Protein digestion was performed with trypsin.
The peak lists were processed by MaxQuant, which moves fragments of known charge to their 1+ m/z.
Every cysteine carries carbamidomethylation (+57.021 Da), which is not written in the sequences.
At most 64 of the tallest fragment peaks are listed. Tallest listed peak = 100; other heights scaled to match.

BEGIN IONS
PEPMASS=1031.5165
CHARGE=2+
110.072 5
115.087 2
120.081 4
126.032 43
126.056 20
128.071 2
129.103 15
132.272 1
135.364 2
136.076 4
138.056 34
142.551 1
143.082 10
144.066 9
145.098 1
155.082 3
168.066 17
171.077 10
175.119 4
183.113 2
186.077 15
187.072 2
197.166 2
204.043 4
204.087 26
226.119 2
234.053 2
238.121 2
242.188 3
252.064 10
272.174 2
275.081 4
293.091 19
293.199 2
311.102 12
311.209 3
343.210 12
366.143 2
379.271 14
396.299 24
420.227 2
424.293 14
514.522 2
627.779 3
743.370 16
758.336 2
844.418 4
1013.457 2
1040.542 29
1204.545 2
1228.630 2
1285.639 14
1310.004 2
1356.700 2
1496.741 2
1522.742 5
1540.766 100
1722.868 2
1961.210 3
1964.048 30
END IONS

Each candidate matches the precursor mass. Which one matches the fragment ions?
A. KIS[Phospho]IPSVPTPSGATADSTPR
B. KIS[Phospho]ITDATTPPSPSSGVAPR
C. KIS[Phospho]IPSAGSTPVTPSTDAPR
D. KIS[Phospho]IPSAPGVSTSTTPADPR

Answer: C

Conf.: 0.98
Identified fragments: 175.119 -> y(1), 242.188 -> b(2), 272.174 -> y(2), 311.209 -> b(3)-H3PO4, 343.210 -> y(3), 424.293 -> b(4)-H3PO4, 743.370 -> y(7), 844.418 -> y(8), 1040.542 -> y(10), 1228.630 -> y(12), 1285.639 -> y(13), 1522.742 -> y(16)-H2O, 1540.766 -> y(16), 1722.868 -> y(18)-H3PO4